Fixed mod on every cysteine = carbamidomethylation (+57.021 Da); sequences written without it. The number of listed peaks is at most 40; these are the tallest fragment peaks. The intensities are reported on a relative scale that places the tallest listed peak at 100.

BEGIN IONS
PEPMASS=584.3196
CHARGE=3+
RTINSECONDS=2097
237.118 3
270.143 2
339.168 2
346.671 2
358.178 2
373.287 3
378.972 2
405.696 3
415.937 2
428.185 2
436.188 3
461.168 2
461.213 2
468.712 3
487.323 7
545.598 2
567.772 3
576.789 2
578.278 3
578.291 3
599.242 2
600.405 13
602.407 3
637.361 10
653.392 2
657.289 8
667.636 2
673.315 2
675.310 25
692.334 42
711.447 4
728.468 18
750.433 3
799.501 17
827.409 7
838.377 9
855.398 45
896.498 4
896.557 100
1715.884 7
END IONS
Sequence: KQTYGNYPAQLNILK
P(correct): 99%
Alternative assignments: none in contention
Modifications: none; Precursor error: -2.5 ppm; Explained intensity: 79%; Bonds covered: 7 of 14; Source protein: Multifunctional fatty acid oxidation complex subunit alpha FadJ (CCNA_00074, A0A0H3C4F3); Taxon: Caulobacter vibrioides; Measured neutral mass: 1749.937 Da; Residues the ladder does not order: K1-G5, N12-K15
Annotation: y4 = 487.32 | y5 = 600.41 | y6 = 728.47 | y7 = 799.50 | y8 = 896.56 | b5 = 578.29 | b6 = 692.33 | b6++ = 346.67 | b7 = 855.40 | y6-NH3 = 711.45 | b6-NH3 = 675.31 | b7-NH3 = 838.38 | a7 = 827.41 | PAQLNI internal = 637.36

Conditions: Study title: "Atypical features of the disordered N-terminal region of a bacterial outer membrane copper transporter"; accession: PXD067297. The sample material stems from Caulobacter vibrioides NA1000. The sample: strain: NA1000; medium: PYE. Digestion: trypsin. The peptides were measured on timsTOF Pro.